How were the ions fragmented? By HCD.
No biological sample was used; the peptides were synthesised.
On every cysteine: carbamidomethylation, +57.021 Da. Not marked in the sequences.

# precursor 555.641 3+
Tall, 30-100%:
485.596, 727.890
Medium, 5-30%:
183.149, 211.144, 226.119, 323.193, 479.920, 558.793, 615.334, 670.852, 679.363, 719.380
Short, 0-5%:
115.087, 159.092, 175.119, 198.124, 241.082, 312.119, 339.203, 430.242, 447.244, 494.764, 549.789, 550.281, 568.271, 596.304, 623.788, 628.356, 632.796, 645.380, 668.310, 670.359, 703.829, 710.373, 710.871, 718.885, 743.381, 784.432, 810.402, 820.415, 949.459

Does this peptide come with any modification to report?
No, there is none to report.

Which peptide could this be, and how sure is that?
PLPQLQEVDLSRNR
How sure: confident, 99%
Other candidates: none found

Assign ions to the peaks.
175.119 [y1], 645.380 [y5], 323.193 [y5++], 430.242 [y7++], 494.764 [y8++], 558.793 [y9++], 615.334 [y10++], 679.363 [y11++], 727.890 [y12++], 485.596 [y12+++], 784.432 [y13++], 211.144 [b2], 628.356 [y5-NH3], 743.381 [y6-NH3], 549.789 [y9-H2O++], 550.281 [y9-NH3++], 670.359 [y11-H2O++], 670.852 [y11-NH3++], 718.885 [y12-H2O++], 719.380 [y12-NH3++], 183.149 [a2], 198.124 [int(PQ-CO)], 226.119 [int(PQ)], 339.203 [int(LPQ)], 596.304 [int(PQLQE)]